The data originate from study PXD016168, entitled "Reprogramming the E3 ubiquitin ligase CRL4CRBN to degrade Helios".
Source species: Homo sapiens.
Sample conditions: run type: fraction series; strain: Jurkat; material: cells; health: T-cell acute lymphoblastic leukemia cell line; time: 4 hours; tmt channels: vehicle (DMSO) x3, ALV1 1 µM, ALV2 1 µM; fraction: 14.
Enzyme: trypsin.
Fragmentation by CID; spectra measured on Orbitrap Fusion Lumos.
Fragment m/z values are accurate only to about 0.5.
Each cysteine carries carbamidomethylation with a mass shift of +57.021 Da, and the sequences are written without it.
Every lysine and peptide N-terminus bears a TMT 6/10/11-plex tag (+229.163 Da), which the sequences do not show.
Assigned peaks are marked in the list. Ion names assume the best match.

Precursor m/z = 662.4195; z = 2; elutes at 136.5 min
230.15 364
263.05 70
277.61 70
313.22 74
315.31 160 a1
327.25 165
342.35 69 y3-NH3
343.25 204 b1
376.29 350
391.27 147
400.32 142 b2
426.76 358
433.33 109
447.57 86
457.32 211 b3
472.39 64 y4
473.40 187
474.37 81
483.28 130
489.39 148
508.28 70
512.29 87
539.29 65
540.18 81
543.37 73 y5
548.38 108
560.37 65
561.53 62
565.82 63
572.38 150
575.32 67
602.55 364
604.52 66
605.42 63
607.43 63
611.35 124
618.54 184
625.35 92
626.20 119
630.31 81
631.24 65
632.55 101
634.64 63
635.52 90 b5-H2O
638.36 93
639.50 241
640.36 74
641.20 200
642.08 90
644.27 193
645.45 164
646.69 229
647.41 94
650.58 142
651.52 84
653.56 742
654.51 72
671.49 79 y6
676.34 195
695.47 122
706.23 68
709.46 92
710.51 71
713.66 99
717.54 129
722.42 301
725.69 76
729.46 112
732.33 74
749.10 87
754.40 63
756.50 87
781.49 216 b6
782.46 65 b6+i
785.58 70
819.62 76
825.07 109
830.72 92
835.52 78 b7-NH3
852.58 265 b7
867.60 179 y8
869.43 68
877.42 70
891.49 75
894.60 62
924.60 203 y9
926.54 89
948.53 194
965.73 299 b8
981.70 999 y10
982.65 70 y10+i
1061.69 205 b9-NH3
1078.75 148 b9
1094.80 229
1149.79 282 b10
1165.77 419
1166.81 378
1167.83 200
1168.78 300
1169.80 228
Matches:
#1 LGGPVQALIAR, near certain
Elemental formula: C57[13C]4H107N16[15N]O15
Calculated monoisotopic mass: 1322.8237 Da
Precursor error: +0.6 ppm
Bond coverage: 9 of 10
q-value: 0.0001
Protein match: Zinc finger translocation-associated protein (ZFTA, C9JLR9)
Residues: 468-478
Measured neutral mass: 1322.824 Da